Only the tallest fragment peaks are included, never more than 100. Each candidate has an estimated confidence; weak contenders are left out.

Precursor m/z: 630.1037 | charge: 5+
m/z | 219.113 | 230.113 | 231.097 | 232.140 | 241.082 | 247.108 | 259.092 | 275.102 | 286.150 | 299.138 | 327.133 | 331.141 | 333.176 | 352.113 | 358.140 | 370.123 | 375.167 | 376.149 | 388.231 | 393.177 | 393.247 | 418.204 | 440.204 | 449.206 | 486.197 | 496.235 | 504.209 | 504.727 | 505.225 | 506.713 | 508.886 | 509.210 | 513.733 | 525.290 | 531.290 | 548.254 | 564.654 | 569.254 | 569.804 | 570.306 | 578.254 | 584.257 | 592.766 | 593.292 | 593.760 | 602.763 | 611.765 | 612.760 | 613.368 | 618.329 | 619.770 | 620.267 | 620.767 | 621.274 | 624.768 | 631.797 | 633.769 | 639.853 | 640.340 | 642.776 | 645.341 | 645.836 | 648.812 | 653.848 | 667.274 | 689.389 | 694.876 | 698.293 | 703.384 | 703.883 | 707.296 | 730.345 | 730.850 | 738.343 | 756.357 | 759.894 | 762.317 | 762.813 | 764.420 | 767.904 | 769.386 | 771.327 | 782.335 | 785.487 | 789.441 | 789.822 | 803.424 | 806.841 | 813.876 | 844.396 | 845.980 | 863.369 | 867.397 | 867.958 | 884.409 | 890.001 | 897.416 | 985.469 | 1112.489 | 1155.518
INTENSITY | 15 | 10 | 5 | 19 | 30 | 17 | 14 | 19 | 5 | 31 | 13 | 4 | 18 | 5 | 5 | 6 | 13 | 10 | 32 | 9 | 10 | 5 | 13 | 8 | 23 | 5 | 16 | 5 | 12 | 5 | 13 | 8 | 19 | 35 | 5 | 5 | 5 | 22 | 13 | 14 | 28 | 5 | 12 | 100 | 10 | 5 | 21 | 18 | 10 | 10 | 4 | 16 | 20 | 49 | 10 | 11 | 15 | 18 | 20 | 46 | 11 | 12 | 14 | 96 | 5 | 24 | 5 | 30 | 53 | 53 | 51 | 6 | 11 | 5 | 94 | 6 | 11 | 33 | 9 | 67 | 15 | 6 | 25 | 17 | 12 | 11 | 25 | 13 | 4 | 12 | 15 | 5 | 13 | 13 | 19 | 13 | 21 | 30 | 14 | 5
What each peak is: 232.140 y2; 388.231 y4; 525.290 y5; 897.416 y8; 513.733 y9++; 578.254 y10++; 642.776 y11++; 707.296 y12++; 771.327 y13++; 806.841 y14++; 569.804 b10++; 618.329 b11++; 653.848 b12++; 703.384 b13++; 767.904 b14++; 803.424 b15++; 440.204 y8-H2O++; 504.727 y9-H2O++; 505.225 y9-NH3++; 569.254 y10-H2O++; 633.769 y11-H2O++; 698.293 y12-H2O++; 762.317 y13-H2O++; 762.813 y13-NH3++; 613.368 b5-NH3; 645.341 b12-NH3++; 694.876 b13-NH3++; 570.306 b10++ iso1; 645.836 b12-NH3++ iso1; 703.883 b13++ iso1
Best match: KLLFQEAHNGPAVEAQEEEEEQDHGVGR
Est. probability: 0.99
Modified residues: none
Calculated mass: 3145.4701 Da
Precursor mass error: +3.8 ppm
Matched intensity: 43%

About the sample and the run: Species: Homo sapiens. Conditions of this sample: material: peripheral blood mononuclear cell nuclear extract; treatment: none (nuclear proteome); extract: nuclear extract, FASP digest; method: label-free, SAX fractionation; fraction: SAX pH 4. The protein sample was treated with trypsin for digestion. The spectra were recorded with HCD fragmentation.